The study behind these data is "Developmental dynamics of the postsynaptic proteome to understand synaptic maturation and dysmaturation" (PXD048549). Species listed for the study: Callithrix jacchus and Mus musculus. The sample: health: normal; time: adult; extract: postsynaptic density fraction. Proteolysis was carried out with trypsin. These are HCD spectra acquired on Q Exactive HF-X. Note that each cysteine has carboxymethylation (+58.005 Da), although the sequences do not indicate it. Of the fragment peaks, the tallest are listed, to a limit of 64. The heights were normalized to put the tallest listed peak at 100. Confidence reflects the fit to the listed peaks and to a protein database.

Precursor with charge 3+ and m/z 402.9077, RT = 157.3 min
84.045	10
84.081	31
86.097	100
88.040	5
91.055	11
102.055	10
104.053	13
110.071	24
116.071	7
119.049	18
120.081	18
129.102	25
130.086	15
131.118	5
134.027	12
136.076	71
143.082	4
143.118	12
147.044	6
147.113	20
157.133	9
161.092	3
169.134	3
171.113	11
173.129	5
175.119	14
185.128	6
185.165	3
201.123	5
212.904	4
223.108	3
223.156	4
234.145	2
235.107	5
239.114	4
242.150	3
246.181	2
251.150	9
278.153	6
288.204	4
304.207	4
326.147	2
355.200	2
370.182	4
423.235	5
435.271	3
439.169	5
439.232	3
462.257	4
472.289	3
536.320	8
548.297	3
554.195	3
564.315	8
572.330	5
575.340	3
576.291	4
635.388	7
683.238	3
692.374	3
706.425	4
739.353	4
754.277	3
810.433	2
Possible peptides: {"LAVLTHHFIR": 0.99}
Formula: C57H91N17O12 | Intensity explained: 33% | Backbone bonds with an ion: 8 of 9 | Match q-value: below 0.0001 | Stretches of unproven order: L1-A2
Peaks accounted for: imm(L/I) at 86.097 | imm(H) at 110.071 | imm(F) at 120.081 | y1 at 175.119 | a2 at 157.133 | b6 at 635.388 | b2 at 185.128 | y4-17^2 at 278.153 | y4 at 572.330 | y7^2 at 462.257 | y2 at 288.204 | y3 at 435.271 | y6 at 810.433 | y5^2 at 355.200
Another precursor seems to contribute: YSTHLHLAEDCMK (4+, m/z 402.18): y1 at 147.113 | y3 at 439.169 | y4 at 554.195 | y5 at 683.238 | b6 at 739.353 | y6 at 754.277